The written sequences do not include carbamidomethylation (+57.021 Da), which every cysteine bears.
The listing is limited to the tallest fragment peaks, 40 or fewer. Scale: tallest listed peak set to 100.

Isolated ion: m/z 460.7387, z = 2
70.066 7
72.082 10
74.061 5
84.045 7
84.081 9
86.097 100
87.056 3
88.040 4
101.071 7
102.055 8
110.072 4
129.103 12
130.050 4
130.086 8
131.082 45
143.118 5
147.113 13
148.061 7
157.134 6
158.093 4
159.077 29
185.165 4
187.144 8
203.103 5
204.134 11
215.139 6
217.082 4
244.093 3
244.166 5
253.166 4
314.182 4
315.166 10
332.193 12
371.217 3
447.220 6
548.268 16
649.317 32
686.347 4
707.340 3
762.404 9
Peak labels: {"Imm-L/I": 86.097, "a2": 131.082, "y6": 649.317, "b2": 159.077, "y5": 548.268, "y1": 147.113, "y3": 332.193, "y1-H2O": 129.103, "y2": 204.134, "y3-NH3": 315.166, "Imm-K-NH3": 84.081, "y7": 762.404, "internal IT-CO": 187.144, "y1-NH3": 130.086, "Imm-Q": 101.071, "Imm-Q-NH3": 84.045, "y4": 447.220, "internal IT": 215.139, "a3": 244.166, "Imm-T": 74.061, "internal TT": 203.103, "y3-H2O": 314.182, "internal TD": 217.082, "Imm-D": 88.040, "internal DQ": 244.093}
Ranked matches:
1. SAITTDQGK [99%]
Modifications: none
Precursor mass error: +1.9 ppm
Explained intensity: 83%
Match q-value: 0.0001
Organism: Caenorhabditis elegans
Measured neutral mass: 919.463 Da
Order not shown by the fragments: S1-A2

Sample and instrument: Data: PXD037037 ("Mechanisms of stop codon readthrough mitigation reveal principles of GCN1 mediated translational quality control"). Species in the dataset: Caenorhabditis elegans and Homo sapiens. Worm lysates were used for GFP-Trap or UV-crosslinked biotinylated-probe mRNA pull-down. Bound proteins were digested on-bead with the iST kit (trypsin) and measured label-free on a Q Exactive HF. The protein sample was treated with trypsin for digestion. Acquired on Q Exactive HF with HCD.